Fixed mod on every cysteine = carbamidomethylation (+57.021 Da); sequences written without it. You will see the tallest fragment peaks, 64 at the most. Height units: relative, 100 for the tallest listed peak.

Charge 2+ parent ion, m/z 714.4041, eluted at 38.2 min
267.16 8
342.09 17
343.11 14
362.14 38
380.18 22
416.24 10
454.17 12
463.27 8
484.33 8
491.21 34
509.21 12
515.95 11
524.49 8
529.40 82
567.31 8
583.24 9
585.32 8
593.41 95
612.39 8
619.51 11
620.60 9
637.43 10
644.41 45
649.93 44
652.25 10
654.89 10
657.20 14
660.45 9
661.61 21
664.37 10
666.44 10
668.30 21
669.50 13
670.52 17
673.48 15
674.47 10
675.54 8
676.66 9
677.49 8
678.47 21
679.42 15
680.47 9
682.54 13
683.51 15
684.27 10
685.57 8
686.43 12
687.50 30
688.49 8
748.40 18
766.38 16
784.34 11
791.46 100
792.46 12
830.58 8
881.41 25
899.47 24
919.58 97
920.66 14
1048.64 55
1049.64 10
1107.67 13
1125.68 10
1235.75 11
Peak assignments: 362.14 = b3-H2O; 380.18 = b3; 416.24 = y3; 491.21 = b4-H2O; 509.21 = b4; 529.40 = y4; 593.41 = y9 2+; 637.43 = b5; 644.41 = y5; 649.93 = y10 2+; 766.38 = b6-H2O; 784.34 = b6; 791.46 = y6; 792.46 = y6 M+1; 881.41 = b7-H2O; 899.47 = b7; 919.58 = y7; 920.66 = y7 M+1; 1048.64 = y8; 1049.64 = y8 M+1; 1107.67 = b9-H2O; 1125.68 = b9; 1235.75 = b10-H2O
Sequences that fit:
  ELHEKFDLLKR (confidence 99%)
Formula: C65H106N18O18
Bond coverage: 9 of 10
Protein match: Septin-11 (Septin11, B3GNI6)
Position in protein: 362-372
Species: Rattus norvegicus
Residues the ladder does not order: K10-R11

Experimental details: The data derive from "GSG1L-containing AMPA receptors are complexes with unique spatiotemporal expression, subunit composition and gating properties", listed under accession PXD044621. Taxonomy: Rattus norvegicus. Sample details: material: brain membranes; extract: affinity purified protein complexes, in-gel tryptic digest. Protein digestion was performed with trypsin. MS/MS acquired on LTQ Orbitrap Elite. Fragments were measured at unit resolution, so match them within 0.5 m/z.